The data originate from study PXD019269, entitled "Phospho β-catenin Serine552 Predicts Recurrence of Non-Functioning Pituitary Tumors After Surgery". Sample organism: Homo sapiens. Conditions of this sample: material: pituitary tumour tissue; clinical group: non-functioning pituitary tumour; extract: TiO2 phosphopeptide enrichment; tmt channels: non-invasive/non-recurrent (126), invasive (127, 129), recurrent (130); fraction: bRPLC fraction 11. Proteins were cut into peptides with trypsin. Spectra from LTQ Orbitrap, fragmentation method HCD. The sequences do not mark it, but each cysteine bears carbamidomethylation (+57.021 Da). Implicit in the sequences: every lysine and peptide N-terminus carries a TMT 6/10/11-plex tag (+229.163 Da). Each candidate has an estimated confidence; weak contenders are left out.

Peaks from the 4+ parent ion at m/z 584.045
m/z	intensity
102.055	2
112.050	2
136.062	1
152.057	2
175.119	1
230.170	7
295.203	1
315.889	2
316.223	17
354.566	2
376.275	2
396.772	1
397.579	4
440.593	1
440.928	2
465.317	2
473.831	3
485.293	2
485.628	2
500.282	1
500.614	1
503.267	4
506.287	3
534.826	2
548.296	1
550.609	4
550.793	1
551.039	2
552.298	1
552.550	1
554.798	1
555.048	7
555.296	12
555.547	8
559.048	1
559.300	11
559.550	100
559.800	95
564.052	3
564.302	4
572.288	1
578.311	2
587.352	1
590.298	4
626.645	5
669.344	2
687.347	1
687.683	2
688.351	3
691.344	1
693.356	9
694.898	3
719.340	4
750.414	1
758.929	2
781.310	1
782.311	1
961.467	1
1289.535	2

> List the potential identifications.
GSESEQS(ph)EEDGKRK
Conf.: secure

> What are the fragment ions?
imm E 102.055, intact tag 230.170, y4^3 316.223, y5^3 354.566, y1 376.275, y6^3 397.579, y7^3 440.593, y7^3 isotope 440.928, y4-NH3^2 465.317, y4^2 473.831, b3 503.267, parent-H3PO4^4 559.550, parent-H3PO4^4 isotope 559.800, b4-H2O 572.288, y6-NH3^2 587.352, b4 590.298, a5 691.344, y8-H3PO4^2 694.898, b5 719.340, y9-H3PO4^2 758.929, b10-H3PO4 1289.535

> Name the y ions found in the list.
y1, y4, y5, y6 and y7.